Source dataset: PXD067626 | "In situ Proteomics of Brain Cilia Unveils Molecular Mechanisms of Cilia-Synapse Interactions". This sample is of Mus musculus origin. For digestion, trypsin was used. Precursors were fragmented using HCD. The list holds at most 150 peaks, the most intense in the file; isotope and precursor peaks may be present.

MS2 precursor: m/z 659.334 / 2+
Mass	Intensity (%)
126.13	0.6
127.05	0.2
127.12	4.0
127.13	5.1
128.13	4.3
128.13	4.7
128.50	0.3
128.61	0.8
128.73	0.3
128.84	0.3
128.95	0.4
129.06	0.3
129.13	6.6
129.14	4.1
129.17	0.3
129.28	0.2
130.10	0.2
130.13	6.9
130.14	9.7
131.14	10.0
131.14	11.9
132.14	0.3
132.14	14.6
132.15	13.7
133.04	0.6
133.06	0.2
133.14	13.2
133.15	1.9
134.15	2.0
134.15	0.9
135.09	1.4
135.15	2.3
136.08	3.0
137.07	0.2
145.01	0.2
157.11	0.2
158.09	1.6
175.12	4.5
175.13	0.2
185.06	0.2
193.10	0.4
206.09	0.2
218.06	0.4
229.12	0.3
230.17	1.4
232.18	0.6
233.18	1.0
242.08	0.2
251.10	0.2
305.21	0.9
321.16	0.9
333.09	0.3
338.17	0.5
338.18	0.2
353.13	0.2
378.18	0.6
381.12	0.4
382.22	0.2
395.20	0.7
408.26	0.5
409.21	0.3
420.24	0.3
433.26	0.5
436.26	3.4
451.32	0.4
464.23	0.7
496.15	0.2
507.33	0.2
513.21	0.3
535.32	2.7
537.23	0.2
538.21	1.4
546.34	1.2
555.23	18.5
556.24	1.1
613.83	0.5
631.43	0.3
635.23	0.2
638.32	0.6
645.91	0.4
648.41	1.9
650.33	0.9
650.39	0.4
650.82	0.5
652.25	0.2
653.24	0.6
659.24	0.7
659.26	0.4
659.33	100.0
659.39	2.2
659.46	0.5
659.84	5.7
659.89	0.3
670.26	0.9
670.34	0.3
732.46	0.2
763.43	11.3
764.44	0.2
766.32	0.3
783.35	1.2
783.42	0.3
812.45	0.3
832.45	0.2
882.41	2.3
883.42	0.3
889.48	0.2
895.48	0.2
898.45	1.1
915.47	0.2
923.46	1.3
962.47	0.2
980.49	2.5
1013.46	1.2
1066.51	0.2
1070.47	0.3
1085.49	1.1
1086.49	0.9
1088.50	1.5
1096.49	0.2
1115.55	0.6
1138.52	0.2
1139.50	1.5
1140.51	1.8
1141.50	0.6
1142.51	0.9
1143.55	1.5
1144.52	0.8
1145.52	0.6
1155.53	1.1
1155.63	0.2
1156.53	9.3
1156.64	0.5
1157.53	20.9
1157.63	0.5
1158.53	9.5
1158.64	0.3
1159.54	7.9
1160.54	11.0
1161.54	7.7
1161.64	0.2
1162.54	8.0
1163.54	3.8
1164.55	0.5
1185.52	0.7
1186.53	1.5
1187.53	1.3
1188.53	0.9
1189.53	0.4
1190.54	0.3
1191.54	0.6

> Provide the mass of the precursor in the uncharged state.
Evaluating 2 × (m/z − 1.00728) gives 1316.653 Da.

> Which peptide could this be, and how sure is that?
[+304.2071]-MVLDC[+57.0215]GYR (0.99)

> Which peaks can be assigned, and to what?
tag reporter 126.13 | tag reporter 127.12 | tag reporter 127.13 | tag reporter 128.13 | tag reporter 128.13 | tag reporter 129.13 | tag reporter 129.14 | tag reporter 130.13 | tag reporter 130.14 | tag reporter 131.14 | tag reporter 131.14 | tag reporter 132.14 | tag reporter 132.14 | tag reporter 132.15 | imm. C(cam) 133.04 | tag reporter 133.14 | tag reporter 133.15 | tag reporter 134.15 | tag reporter 134.15 | tag reporter 135.15 | imm. Y 136.08 | y1-18 157.11 | y1-17 158.09 | y1 175.12 | int(C[+57.0215]G) 218.06 | int(LD) 229.12 | whole tag 305.21 | y2-17 321.16 | int(DC[+57.0215]G) 333.09 | y2 338.18 | y3-17 378.18 | int(C[+57.0215]GY) 381.12 | y3 395.20 | a1 408.26 | b1 436.26 | int(DC[+57.0215]GY) 496.15 | a2 507.33 | b2 535.32 | y4-18 537.23 | y4-17 538.21 | y4 555.23 | y4 iso1 556.24 | b3 648.41 | prec-18^2 650.33 | prec-17^2 650.82 | y5-18 652.25 | y5-17 653.24 | prec^2 659.33 | prec^2 iso1 659.84 | y5 670.26 | b4 763.43 | b4 iso1 764.44 | y6-17 766.32 | y6 783.35 | y7 882.41 | y7 iso1 883.42 | b5 923.46 | b6-18 962.47 | b6 980.49 | a7 1115.55 | b7 1143.55

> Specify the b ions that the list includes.
b1, b2, b3, b4, b5, b6 and b7.

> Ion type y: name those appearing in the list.
y1, y2, y3, y4, y5, y6 and y7.